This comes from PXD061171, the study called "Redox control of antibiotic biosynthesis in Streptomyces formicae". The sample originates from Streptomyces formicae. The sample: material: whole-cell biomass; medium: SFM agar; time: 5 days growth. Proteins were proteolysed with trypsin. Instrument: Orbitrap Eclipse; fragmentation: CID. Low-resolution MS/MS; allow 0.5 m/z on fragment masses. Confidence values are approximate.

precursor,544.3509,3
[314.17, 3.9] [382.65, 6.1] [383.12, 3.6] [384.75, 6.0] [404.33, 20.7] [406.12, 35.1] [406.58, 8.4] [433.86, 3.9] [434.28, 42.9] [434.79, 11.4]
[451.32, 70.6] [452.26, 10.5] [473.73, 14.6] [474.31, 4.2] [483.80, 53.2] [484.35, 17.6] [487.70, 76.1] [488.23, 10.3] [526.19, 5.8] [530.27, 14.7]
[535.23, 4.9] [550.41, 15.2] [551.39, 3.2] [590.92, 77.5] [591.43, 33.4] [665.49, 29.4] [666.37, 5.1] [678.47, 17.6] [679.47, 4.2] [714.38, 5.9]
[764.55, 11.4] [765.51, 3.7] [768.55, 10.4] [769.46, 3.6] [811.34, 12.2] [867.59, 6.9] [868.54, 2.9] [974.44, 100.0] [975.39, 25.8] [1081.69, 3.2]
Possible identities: {"(+304.21)-VPPGLVVDVK(+304.21)": 0.99}
PTMs: a TMTpro tag on the N-terminus and a TMTpro tag on K10
Theoretical neutral mass: 1630.0315 Da
Error: -0.4 ppm
Cleavages seen: 6 of 9
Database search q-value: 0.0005
Observed mass: 1630.031 Da
Stretches of unproven order: P2-L5
Peaks accounted for: 384.75 b5++, 404.33 b1+, 434.28 b6++, 451.32 y1+, 452.26 y1+ isotope, 483.80 b7++, 550.41 y2+, 551.39 y2+ isotope, 590.92 b9++, 665.49 y3+, 666.37 y3+ isotope, 764.55 y4+, 765.51 y4+ isotope, 768.55 b5+, 769.46 b5+ isotope, 867.59 b6+, 868.54 b6+ isotope, 1081.69 b8+